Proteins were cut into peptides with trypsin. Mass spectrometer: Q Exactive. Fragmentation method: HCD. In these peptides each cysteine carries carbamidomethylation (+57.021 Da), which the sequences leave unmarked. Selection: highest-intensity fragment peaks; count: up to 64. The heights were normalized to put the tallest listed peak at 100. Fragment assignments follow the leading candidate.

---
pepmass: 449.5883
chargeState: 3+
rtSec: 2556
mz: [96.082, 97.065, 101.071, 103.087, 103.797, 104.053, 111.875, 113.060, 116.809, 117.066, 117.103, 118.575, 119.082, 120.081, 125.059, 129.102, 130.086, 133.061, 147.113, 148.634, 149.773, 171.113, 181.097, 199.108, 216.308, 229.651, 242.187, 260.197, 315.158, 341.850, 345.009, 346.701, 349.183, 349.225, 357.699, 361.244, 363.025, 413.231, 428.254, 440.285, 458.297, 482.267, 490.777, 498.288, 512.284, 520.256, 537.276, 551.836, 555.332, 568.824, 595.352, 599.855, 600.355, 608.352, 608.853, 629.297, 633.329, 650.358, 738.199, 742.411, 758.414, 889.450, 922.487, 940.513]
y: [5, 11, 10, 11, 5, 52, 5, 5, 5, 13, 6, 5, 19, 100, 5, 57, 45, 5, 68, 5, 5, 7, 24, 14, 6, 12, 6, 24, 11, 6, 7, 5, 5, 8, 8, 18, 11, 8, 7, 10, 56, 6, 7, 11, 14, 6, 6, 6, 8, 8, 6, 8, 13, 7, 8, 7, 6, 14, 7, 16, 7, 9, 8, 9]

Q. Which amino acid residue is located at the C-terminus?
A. It is lysine (K).

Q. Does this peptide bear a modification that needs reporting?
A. Yes. Modification list: oxidation on M1.

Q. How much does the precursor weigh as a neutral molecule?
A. 1345.743 Da, obtained as 3 × (m/z − 1.00728).

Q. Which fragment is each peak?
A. [(147.113, "y1"), (260.197, "y2"), (361.244, "y3"), (458.297, "y4"), (229.651, "y4++"), (551.836, "y9++"), (600.355, "y10++"), (629.297, "b5"), (315.158, "b5++"), (889.450, "b7"), (129.102, "y1-H2O"), (130.086, "y1-NH3"), (242.187, "y2-H2O"), (440.285, "y4-H2O"), (181.097, "b2-CH4SO"), (428.254, "p-CH4SO+++"), (171.113, "internal PT-CO"), (199.108, "internal PT"), (595.352, "internal PLRDI"), (104.053, "imm M"), (120.081, "imm F")]

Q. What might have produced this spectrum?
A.
* M(+15.99)PLRDIFPTIK (0.99)